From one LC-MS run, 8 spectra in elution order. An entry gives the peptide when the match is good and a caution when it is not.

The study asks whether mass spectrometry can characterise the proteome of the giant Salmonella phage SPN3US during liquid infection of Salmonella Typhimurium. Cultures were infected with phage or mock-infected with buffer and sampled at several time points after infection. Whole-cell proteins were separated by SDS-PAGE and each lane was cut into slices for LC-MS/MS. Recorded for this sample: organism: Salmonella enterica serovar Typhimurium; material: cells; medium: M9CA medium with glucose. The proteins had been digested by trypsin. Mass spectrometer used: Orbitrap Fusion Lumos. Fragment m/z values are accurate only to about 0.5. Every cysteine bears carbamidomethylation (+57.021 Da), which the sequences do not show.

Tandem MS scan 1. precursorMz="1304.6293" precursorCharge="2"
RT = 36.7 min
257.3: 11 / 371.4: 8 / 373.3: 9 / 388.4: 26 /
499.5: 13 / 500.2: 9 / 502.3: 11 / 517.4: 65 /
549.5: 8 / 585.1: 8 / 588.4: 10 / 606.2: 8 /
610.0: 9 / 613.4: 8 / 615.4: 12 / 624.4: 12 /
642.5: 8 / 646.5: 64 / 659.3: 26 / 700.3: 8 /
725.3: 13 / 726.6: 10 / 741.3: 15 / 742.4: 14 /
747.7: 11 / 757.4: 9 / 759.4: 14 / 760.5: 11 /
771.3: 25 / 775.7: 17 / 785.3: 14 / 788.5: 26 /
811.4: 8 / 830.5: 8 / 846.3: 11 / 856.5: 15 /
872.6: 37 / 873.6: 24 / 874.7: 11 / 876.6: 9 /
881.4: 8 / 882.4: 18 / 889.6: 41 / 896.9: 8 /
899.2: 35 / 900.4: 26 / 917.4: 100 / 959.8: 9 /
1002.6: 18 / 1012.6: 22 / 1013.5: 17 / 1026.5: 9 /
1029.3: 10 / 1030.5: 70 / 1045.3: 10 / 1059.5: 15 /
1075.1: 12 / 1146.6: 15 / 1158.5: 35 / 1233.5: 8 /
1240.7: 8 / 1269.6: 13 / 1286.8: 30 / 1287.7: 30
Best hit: QQNQLSSSEREQEM(ox)SAEITRLK
Confidence: high
Elemental formula: C104H178N34O42S
Monoisotopic mass: 2607.2559 Da
What each peak is: 517.4 y4, 759.4 y6, 830.5 y7, 917.4 y8, 1240.7 y21++, 257.3 b2, 371.4 b3, 1002.6 b9, 1158.5 b10, 1287.7 b11, 613.4 y5-NH3, 856.5 b8-NH3, 1269.6 b11-H2O, 499.5 b4 or y4-H2O

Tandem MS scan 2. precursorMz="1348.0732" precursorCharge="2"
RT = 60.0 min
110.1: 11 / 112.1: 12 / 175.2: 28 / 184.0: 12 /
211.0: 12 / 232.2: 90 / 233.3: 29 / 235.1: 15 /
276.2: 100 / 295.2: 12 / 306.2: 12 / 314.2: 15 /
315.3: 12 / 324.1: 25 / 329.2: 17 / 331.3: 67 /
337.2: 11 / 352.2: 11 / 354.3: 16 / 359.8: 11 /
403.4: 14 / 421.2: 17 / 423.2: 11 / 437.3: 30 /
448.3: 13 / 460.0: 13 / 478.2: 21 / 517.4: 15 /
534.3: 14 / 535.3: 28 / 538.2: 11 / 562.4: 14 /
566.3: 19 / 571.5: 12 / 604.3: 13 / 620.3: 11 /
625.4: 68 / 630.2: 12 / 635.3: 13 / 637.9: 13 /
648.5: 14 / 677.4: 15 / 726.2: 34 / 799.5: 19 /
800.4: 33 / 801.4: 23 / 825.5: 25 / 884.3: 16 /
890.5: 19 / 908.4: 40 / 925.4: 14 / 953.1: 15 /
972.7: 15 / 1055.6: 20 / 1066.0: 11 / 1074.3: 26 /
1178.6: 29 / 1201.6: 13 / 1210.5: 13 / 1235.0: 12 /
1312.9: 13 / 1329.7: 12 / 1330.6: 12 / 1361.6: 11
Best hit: NPHGEIECVQTLDM(ox)M(ox)PADFSDTR
Confidence: fairly high
Elemental formula: C110H171N31O42S3
Monoisotopic mass: 2694.1360 Da
What each peak is: 175.2 y1, 276.2 y2, 478.2 y4, 625.4 y5, 908.4 y8, 535.3 b5, 648.5 b6, 890.5 y8-H2O, 331.3 b3-H2O, 1361.6 b12-NH3, 620.3 a6, 110.1 immonium H

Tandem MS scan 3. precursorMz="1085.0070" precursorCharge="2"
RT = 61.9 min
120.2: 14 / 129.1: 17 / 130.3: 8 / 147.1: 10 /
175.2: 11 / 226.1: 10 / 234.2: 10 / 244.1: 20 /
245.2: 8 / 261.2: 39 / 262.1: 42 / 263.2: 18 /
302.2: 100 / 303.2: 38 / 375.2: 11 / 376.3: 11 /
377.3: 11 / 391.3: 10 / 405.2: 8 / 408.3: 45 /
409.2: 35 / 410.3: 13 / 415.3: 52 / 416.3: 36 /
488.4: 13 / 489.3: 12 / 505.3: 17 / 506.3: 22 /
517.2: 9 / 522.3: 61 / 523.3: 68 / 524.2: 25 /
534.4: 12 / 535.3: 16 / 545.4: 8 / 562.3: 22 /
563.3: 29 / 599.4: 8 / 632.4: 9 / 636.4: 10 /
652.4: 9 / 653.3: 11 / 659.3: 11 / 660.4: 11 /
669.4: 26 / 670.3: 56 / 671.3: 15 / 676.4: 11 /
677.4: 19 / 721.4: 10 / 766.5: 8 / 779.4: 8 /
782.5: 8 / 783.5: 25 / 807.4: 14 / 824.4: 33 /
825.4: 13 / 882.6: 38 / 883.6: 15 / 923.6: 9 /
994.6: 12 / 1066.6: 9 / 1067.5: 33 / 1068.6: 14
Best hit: TAAEGVCEEDLASDAAYLKR
Confidence: fairly high
Elemental formula: C90H145N25O35S
Monoisotopic mass: 2168.0056 Da
What each peak is: 175.2 y1, 721.4 y6, 923.6 y8, 994.6 y9, 676.4 y12++, 244.1 b3, 562.3 y4-NH3, 632.4 y5-H2O, 226.1 b3-H2O

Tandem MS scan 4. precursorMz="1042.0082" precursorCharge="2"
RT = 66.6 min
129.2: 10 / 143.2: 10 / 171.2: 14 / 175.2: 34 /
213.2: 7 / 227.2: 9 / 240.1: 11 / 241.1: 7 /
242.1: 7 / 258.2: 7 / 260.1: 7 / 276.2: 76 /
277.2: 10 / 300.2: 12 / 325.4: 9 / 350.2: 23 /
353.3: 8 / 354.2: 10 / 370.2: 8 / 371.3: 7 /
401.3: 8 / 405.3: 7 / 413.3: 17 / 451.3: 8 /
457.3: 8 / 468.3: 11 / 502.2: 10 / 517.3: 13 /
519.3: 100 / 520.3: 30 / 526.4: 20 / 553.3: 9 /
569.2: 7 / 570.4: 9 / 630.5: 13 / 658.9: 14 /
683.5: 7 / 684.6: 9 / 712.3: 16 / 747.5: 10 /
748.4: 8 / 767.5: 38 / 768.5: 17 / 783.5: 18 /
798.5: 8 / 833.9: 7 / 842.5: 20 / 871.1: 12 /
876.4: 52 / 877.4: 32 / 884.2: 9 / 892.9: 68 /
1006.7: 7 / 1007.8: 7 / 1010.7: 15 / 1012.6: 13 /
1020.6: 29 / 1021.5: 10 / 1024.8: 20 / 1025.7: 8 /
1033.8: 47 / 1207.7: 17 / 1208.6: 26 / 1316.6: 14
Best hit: GLETPLRPPMDELDNETR
Confidence: high
Elemental formula: C87H143N25O32S
Monoisotopic mass: 2082.0052 Da
What each peak is: 175.2 y1, 276.2 y2, 405.3 y3, 519.3 y4, 747.5 y6, 876.4 y7, 1316.6 y11, 658.9 y11++, 892.9 y15++, 171.2 b2, 300.2 b3, 401.3 b4, 767.5 b7, 1207.7 b11, 258.2 y2-H2O, 502.2 y4-NH3, 143.2 a2, 520.3 y4 isotope, 768.5 b7 isotope, 877.4 y7 isotope

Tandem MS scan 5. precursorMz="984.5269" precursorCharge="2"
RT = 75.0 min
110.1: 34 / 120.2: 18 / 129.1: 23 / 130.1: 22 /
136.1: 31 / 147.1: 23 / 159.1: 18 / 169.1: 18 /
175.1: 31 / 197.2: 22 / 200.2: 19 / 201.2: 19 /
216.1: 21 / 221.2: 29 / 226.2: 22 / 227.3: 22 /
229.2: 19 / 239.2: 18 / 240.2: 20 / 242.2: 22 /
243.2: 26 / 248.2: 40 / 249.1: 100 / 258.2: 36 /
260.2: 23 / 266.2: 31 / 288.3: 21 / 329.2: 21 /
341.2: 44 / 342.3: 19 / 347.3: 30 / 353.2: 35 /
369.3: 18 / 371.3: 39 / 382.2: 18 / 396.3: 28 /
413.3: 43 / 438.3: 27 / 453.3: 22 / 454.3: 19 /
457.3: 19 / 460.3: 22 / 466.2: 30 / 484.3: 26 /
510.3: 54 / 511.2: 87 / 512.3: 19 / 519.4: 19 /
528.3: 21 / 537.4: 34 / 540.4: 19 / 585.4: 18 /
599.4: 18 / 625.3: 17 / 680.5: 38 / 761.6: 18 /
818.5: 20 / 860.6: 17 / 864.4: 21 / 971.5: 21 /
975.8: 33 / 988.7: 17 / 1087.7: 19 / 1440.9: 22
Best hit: QHFDPQQVQVSTLLSIK
Confidence: high
Elemental formula: C88H142N24O27
Monoisotopic mass: 1967.0476 Da
What each peak is: 147.1 y1, 260.2 y2, 347.3 y3, 460.3 y4, 761.6 y7, 860.6 y8, 988.7 y9, 1087.7 y10, 1440.9 y13, 266.2 b2, 413.3 b3, 528.3 b4, 625.3 b5, 129.1 y1-H2O, 242.2 y2-H2O, 243.2 y2-NH3, 329.2 y3-H2O, 971.5 y9-NH3, 248.2 b2-H2O, 249.1 b2-NH3, 396.3 b3-NH3, 510.3 b4-H2O, 511.2 b4-NH3, 864.4 b7-NH3, 975.8 parent-H2O++, 110.1 immonium H, 120.2 immonium F, 512.3 b4-NH3 isotope

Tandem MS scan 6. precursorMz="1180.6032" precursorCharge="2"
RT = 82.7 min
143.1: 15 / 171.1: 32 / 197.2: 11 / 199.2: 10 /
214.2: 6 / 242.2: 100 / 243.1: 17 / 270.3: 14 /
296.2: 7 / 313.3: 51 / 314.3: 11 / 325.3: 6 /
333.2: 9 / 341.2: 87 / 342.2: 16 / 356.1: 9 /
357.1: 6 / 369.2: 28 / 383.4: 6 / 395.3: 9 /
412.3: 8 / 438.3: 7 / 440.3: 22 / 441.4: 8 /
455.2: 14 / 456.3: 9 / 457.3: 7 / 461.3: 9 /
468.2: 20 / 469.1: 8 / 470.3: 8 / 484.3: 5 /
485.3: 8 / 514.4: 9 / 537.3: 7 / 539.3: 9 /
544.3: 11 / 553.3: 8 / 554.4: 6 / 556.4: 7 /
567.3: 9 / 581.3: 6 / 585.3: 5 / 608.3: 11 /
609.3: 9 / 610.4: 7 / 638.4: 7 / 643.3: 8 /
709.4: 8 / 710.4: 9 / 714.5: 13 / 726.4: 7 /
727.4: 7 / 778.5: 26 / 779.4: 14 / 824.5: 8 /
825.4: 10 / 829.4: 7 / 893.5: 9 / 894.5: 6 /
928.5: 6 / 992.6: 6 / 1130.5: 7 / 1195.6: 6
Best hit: VAAVVNNGVVLESDVNGMMQSVK
Confidence: medium
Alternative assignments: VAAVVNNGVVLESDVDGLM(ox)QSVK with an M+1 precursor (very low)
Different peptides fit this precursor.
What each peak is (best match): 333.2 y3, 461.3 y4, 1195.6 y11, 171.1 b2, 242.2 b3, 341.2 b4, 440.3 b5, 824.5 b9, 710.4 y13-H2O++, 537.3 b6-NH3, 143.1 a2, 214.2 a3, 313.3 a4, 412.3 a5, 441.4 b5 isotope

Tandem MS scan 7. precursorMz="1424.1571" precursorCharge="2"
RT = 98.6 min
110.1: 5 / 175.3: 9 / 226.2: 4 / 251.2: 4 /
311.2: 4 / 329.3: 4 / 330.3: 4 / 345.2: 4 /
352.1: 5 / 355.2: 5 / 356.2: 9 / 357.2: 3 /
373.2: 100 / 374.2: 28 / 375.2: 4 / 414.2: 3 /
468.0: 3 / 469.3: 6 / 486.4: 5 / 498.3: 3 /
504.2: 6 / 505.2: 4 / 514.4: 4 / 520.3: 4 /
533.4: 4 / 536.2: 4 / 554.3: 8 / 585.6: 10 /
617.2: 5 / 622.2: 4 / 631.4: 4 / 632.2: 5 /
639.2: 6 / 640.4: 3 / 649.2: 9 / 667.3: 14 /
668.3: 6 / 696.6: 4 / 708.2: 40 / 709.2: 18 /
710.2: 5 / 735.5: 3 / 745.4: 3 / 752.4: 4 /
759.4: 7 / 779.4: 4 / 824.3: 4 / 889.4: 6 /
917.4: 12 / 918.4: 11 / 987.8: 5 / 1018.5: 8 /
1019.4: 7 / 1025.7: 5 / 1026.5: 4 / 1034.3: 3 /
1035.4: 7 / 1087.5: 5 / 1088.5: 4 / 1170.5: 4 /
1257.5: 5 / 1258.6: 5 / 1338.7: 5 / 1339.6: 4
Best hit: YSSSELIHTWSDLAGLTYDGYDPTR
Confidence: high
Elemental formula: C127H183N31O44
Monoisotopic mass: 2846.3035 Da
What each peak is: 175.3 y1, 373.2 y3, 708.2 y6, 1087.5 y9, 1257.5 y11, 251.2 b2, 554.3 b5, 667.3 b6, 917.4 b8, 1018.5 b9, 355.2 y3-H2O, 356.2 y3-NH3, 536.2 b5-H2O, 649.2 b6-H2O, 639.2 a6, 752.4 a7, 889.4 a8, 110.1 immonium H, 374.2 y3 isotope, 668.3 b6 isotope, 709.2 y6 isotope, 1019.4 b9 isotope, 1088.5 y9 isotope, 1258.6 y11 isotope

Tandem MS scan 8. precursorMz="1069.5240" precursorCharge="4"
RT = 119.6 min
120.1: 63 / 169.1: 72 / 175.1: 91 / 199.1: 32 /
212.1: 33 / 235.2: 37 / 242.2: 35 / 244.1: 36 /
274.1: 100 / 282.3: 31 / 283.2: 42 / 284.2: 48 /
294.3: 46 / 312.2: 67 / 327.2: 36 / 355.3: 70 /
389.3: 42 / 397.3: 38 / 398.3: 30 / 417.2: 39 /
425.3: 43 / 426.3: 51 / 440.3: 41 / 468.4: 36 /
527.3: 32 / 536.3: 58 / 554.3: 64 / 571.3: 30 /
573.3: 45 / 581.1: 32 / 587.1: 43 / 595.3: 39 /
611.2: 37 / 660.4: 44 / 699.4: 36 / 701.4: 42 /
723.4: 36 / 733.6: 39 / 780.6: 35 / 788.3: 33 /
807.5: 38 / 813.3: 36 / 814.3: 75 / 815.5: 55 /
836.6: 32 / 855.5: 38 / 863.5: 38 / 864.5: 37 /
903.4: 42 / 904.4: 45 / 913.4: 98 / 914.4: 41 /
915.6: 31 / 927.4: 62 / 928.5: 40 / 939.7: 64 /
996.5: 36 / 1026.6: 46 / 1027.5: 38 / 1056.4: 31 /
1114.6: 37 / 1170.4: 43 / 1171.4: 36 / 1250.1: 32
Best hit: SFLESHLVLNNDNENPAIPTILEGLNFLNENNYM(ox)DVR
Confidence: fairly high
Elemental formula: C187H288N50O63S
Monoisotopic mass: 4274.0590 Da
What each peak is: 175.1 y1, 274.1 y2, 389.3 y3, 536.3 y4, 699.4 y5, 813.3 y6, 927.4 y7, 1056.4 y8, 1170.4 y9, 235.2 b2, 701.4 b6, 814.3 b7, 1026.6 b9, 120.1 immonium F, 928.5 y7 isotope, 1027.5 b9 isotope, 1171.4 y9 isotope